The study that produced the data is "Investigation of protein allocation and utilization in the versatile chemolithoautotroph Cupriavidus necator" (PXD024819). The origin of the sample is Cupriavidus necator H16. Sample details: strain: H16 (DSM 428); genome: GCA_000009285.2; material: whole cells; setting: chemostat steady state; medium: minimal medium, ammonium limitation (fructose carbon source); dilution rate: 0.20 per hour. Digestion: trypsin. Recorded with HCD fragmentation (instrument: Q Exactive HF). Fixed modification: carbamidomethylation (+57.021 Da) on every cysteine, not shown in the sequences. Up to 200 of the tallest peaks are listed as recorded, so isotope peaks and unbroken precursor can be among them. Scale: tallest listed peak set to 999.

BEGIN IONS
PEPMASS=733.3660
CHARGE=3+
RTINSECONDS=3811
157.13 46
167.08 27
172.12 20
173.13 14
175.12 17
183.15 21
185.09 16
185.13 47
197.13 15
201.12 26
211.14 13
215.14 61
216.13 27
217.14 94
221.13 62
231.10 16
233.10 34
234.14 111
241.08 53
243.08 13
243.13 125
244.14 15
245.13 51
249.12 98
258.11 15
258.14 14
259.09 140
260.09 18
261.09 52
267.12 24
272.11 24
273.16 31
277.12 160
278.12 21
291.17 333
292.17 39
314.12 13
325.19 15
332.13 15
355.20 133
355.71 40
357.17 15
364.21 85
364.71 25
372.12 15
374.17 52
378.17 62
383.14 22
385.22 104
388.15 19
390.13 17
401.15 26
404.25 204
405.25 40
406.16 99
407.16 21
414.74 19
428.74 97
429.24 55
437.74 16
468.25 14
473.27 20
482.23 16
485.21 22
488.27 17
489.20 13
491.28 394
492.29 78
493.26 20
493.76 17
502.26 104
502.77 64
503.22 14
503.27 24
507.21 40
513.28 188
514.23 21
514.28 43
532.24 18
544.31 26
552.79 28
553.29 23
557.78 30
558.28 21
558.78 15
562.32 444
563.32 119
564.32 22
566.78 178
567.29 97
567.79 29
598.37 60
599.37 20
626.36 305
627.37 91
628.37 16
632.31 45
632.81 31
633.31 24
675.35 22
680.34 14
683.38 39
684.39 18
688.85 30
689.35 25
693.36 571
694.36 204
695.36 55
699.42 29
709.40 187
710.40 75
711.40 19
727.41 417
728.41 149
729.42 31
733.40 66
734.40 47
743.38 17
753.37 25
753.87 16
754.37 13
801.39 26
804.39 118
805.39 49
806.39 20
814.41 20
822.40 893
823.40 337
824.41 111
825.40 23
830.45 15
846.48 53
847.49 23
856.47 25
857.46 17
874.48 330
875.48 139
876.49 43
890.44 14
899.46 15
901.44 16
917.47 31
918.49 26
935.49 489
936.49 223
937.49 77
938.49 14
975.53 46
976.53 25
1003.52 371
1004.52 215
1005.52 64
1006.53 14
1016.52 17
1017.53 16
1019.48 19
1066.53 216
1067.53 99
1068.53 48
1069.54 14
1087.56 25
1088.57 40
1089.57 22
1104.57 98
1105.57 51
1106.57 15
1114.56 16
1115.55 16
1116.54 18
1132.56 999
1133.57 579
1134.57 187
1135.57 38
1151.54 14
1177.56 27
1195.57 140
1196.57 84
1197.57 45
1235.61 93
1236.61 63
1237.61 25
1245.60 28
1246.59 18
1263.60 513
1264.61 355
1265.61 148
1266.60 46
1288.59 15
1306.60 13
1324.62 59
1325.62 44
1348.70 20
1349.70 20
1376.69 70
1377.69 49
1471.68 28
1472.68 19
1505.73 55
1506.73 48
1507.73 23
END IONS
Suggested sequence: RLDQITFEEMLEMASLGSK, probability 0.99
Chemical formula: C94H156N24O32S2
Precursor mass error: +0.1 ppm
Intensity explained: 94%
Bond coverage: 15 of 18
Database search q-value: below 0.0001
Order taken from the database: R1-D3, S18-K19
What each peak is: int. SL-CO = 173.13, int. IT-H2O = 197.13, int. SL = 201.12, int. IT = 215.14, y2-H2O = 216.13, int. ML-CO = 217.14, int. TF-CO = 221.13, int. EE-CO = 231.10, int. EM-CO = 233.10, y2 = 234.14, int. EE-H2O = 241.08, int. EM-H2O = 243.08, int. LE = 243.13, int. LE 13C = 244.14, int. ML = 245.13, int. TF = 249.12, int. SLG = 258.14, int. EE = 259.09, int. EE 13C = 260.09, int. EM = 261.09, y3-H2O = 273.16, int. FE = 277.12, int. FE 13C = 278.12, y3 = 291.17, y3 13C = 292.17, int. EMA-H2O = 314.12, int. EMA = 332.13, b6-H2O^2+ = 355.20, b6-H2O^2+ 13C = 355.71, int. LDQ = 357.17, b6^2+ = 364.21, b6^2+ 13C = 364.71, int. EEM-H2O = 372.12, int. EML = 374.17, int. TFE = 378.17, b3 = 385.22, int. FEE-H2O = 388.15, int. EEM = 390.13, y4 = 404.25, y4 13C = 405.25, int. FEE = 406.16, int. FEE 13C = 407.16, b7-H2O^2+ = 428.74, b7-H2O^2+ 13C = 429.24, b7^2+ = 437.74, y9^2+ = 468.25, y5-H2O = 473.27, y5 = 491.28, y5 13C = 492.29, b8-H2O^2+ = 493.26, b8-H2O^2+ 13C = 493.76, b8^2+ = 502.26, b8^2+ 13C = 502.77, int. EEML = 503.22, b8^2+ 13C2 = 503.27, int. TFEE = 507.21, b4 = 513.28, b4 13C = 514.28, y6-H2O = 544.31, b9-H2O^2+ = 557.78, b9-H2O^2+ 13C = 558.28, b9-H2O^2+ 13C2 = 558.78, y6 = 562.32, y6 13C = 563.32, y6 13C2 = 564.32, b9^2+ = 566.78, b9^2+ 13C = 567.29, b9^2+ 13C2 = 567.79, a5 = 598.37, a5 13C = 599.37, b5 = 626.36, b5 13C = 627.37, b5 13C2 = 628.37, b10^2+ = 632.31, b10^2+ 13C = 632.81, b10^2+ 13C2 = 633.31, y7-H2O = 675.35, b11^2+ = 688.85, b11^2+ 13C = 689.35, y7 = 693.36, y7 13C = 694.36, y7 13C2 = 695.36, a6 = 699.42, b6-H2O = 709.40, b6-H2O 13C = 710.40, b6-H2O 13C2 = 711.40, b6 = 727.41, b6 13C = 728.41, b6 13C2 = 729.42, b12^2+ = 753.37, b12^2+ 13C = 753.87, b12^2+ 13C2 = 754.37, y8-H2O = 804.39, y8-H2O 13C = 805.39, y8-H2O 13C2 = 806.39, y8 = 822.40, y8 13C = 823.40, y8 13C2 = 824.41, a7 = 846.48, a7 13C = 847.49, b7-H2O = 856.47, b7 = 874.48, b7 13C = 875.48, b7 13C2 = 876.49, y9-H2O = 917.47, y9-H2O 13C = 918.49, y9 = 935.49, y9 13C = 936.49, y9 13C2 = 937.49, y9 13C3 = 938.49, a8 = 975.53, a8 13C = 976.53, b8 = 1003.52, b8 13C = 1004.52, b8 13C2 = 1005.52, b8 13C3 = 1006.53, y10 = 1066.53, y10 13C = 1067.53, y10 13C2 = 1068.53, y10 13C3 = 1069.54, a9 = 1104.57, a9 13C = 1105.57, a9 13C2 = 1106.57, b9-H2O = 1114.56, b9-NH3 = 1115.55, b9-NH3 13C = 1116.54, b9 = 1132.56, b9 13C = 1133.57, b9 13C2 = 1134.57, b9 13C3 = 1135.57, y11-H2O = 1177.56, y11 = 1195.57, y11 13C = 1196.57, y11 13C2 = 1197.57, a10 = 1235.61, a10 13C = 1236.61, a10 13C2 = 1237.61, b10-H2O = 1245.60, b10-H2O 13C = 1246.59, b10 = 1263.60, b10 13C = 1264.61, b10 13C2 = 1265.61, b10 13C3 = 1266.60, y12-H2O = 1306.60, y12 = 1324.62, y12 13C = 1325.62, a11 = 1348.70, a11 13C = 1349.70, b11 = 1376.69, b11 13C = 1377.69, y13 = 1471.68, y13 13C = 1472.68, b12 = 1505.73, b12 13C = 1506.73, b12 13C2 = 1507.73